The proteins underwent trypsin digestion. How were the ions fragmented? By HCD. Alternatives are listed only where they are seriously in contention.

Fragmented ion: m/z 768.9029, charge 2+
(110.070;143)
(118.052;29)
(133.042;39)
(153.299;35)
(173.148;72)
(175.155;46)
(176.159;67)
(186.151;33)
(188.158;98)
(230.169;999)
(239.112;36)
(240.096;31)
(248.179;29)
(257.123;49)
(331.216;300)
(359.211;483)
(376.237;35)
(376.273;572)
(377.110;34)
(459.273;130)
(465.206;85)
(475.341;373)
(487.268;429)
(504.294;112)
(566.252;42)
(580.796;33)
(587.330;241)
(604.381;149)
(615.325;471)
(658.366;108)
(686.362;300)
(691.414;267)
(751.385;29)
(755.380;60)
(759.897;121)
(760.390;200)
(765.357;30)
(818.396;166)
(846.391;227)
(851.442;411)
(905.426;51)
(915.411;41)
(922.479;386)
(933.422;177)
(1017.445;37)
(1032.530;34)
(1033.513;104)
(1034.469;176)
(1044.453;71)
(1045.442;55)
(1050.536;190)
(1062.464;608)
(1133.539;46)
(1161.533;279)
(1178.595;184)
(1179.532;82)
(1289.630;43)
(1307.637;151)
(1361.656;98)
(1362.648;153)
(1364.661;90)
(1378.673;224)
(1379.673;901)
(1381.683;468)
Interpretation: (+229.16)-EQQAC(+57.02)SEVK(+229.16) [99%]
Calculated monoisotopic mass: 1535.8019 Da
Matched intensity: 72%
Cleavages seen: 8 of 8
Precursor neutral mass: 1535.791 Da
Order not shown by the fragments: none
Assigned peaks: y1+ 376.27, y2+ 475.34, y3+ 604.38, y4+ 691.41, y5+ 851.44, y6+ 922.48, y7+ 1050.54, y8+ 1178.60, b1+ 359.21, b2+ 487.27, b3+ 615.33, b4+ 686.36, b5+ 846.39, b6+ 933.42, b7+ 1062.46, b8+ 1161.53, y7-H2O+ 1032.53, y7-NH3+ 1033.51, y8-H2O++ 580.80, b6-H2O+ 915.41, b7-H2O+ 1044.45, b7-NH3+ 1045.44, a1+ 331.22, a2+ 459.27, a3+ 587.33, a4+ 658.37, a5+ 818.40, a6+ 905.43, a7+ 1034.47, a8+ 1133.54, precursor-H2O++ 759.90, precursor-NH3++ 760.39, int(QQ) 257.12, int(C(+57.02)SE) 377.11, imm(C(cam)) 133.04, whole tag 230.17